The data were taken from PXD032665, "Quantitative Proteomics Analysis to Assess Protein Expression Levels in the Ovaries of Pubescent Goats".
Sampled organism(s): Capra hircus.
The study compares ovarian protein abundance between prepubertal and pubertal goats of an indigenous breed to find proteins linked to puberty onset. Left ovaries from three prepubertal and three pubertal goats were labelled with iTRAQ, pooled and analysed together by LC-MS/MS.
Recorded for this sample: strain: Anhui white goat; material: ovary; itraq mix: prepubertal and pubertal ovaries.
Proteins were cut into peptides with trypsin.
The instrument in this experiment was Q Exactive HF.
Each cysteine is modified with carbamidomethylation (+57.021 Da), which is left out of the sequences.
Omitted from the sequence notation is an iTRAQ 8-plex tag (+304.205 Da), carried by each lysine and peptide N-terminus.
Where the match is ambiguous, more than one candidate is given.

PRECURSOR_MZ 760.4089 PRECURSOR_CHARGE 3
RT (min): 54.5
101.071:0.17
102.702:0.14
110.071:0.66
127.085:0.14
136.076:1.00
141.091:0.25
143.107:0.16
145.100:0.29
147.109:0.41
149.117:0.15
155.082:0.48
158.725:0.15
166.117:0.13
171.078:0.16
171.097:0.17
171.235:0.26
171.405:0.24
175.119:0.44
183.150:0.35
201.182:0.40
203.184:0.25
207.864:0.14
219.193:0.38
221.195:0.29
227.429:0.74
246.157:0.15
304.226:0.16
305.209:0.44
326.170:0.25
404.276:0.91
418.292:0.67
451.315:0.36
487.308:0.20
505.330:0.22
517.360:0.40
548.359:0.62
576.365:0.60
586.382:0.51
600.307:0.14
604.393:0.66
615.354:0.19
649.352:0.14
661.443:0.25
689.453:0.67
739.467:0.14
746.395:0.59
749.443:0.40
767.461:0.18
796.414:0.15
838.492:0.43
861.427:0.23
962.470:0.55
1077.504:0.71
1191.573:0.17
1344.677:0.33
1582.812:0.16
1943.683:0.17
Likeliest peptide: VLSYAPGPLDTDMQQLAR
Match confidence: very likely, 90%
Elemental formula: C93[13C]7H163N26[15N]O31S
Calculated mass: 2278.1934 Da
Precursor error: +5.0 ppm
Share of listed intensity explained: 43%
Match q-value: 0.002
Protein match: Sepiapterin reductase (SPR, A0A452FWA7)
Position in protein: 199-216
Taxon: Capra hircus
Stretches of unproven order: G7-L9, Q15-L16
What each peak is:
Y immonium	136.076
b1	404.276
y9	1077.504
b3	604.393
y6	746.395
y8	962.470
b3-H2O	586.382
y1	175.119
b5	838.492
b2	517.360
b4-H2O	749.443
y12	1344.677
internal PLD	326.170
y7	861.427
y4	487.308
y5	615.354
b4	767.461
Q immonium	101.071
y2	246.157
a4	739.467